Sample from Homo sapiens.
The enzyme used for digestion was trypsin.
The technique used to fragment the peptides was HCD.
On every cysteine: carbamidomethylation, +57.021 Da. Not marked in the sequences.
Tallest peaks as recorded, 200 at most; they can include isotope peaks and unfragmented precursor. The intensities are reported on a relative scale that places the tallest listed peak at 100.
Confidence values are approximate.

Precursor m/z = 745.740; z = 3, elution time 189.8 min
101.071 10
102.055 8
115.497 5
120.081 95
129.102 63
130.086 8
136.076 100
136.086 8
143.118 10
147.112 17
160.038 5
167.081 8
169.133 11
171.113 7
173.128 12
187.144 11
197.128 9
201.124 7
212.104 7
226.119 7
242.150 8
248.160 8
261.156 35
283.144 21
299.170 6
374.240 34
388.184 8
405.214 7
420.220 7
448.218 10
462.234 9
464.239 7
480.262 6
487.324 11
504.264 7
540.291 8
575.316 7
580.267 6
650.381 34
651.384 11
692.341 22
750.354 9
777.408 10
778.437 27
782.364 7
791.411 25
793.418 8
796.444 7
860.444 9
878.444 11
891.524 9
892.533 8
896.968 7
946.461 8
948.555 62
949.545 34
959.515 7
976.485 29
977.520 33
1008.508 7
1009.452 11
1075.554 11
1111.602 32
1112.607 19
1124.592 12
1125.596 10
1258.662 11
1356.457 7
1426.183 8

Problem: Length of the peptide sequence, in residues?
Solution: 18 residues.

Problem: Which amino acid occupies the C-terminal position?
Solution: Lysine, written K.

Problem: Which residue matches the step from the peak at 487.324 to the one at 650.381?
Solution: Gap of 163.057 observed, consistent with residue mass 163.063 for tyrosine (Y).

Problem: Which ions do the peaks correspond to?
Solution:
| m/z | ion |
|---|---|
| 147.112 | y1 |
| 261.156 | y2 |
| 374.240 | y3 |
| 487.324 | y4 |
| 650.381 | y5 |
| 778.437 | y6 |
| 891.524 | y7 |
| 948.555 | y8 |
| 1111.602 | y9 |
| 1258.662 | y10 |
| 777.408 | b6 |
| 878.444 | b7 |
| 977.520 | b8 |
| 1124.592 | b9 |
| 793.418 | b13++ |
| 129.102 | y1-H2O |
| 130.086 | y1-NH3 |
| 860.444 | b7-H2O |
| 959.515 | b8-H2O |
| 480.262 | b8-H2O++ |
| 143.118 | int(GL-CO) |
| 171.113 | int(GL) |
| 173.128 | int(TV-CO) |
| 201.124 | int(TV) |
| 242.150 | int(LQ) |
| 299.170 | int(GLQ) |
| 462.234 | int(YGLQ) |
| 101.071 | immonium Q |
| 102.055 | immonium E |
| 120.081 | immonium F |
| 136.076 | immonium Y |
| 651.384 | y5 13C |
| 892.533 | y7 13C |
| 1112.607 | y9 13C |
| 1125.596 | b9 13C |

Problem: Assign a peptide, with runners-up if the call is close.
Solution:
  KVKYEETVFYGLQYILNK (confidence 99%)

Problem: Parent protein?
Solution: Nicotinamide phosphoribosyltransferase (NAMPT, P43490), residues 51 to 68.

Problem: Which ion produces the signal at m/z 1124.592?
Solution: Peak at m/z 1124.592, assigned b9: the first 9 residues (KVKYEETVF), charge 1+.